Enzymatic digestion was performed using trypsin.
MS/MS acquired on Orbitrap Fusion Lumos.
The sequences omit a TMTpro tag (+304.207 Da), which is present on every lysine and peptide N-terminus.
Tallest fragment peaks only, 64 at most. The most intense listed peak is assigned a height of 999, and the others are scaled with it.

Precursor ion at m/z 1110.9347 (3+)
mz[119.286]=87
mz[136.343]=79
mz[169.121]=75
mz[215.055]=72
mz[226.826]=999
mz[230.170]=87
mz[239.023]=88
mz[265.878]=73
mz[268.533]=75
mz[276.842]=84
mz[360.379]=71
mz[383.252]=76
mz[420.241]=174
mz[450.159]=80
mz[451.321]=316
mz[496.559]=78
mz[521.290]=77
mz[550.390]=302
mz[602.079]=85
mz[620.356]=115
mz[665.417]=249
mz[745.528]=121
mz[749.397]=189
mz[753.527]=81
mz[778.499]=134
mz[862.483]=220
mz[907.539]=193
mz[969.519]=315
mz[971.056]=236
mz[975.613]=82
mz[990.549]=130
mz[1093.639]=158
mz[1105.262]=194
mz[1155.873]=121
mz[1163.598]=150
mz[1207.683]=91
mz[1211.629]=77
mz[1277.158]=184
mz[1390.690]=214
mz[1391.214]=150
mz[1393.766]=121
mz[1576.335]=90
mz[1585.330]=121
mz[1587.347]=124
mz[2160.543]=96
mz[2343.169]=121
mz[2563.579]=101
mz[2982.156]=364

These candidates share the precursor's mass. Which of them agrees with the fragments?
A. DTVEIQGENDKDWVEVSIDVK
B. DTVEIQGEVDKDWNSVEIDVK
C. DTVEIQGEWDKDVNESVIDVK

Option B, DTVEIQGEVDKDWNSVEIDVK. Matches (b and y ions) = 13 for A, 19 for B and 14 for C.

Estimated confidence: secure, 99%
Matched peaks:
451.321,y1
550.390,y2
665.417,y3
778.499,y4
907.539,y5
1093.639,y7
1207.683,y8
1393.766,y9
971.056,y11++
420.241,b1
521.290,b2
620.356,b3
749.397,b4
862.483,b5
990.549,b6
1390.690,b10
969.519,b12++
1277.158,b17++
1391.214,b19++
1105.262,precursor-NH3+++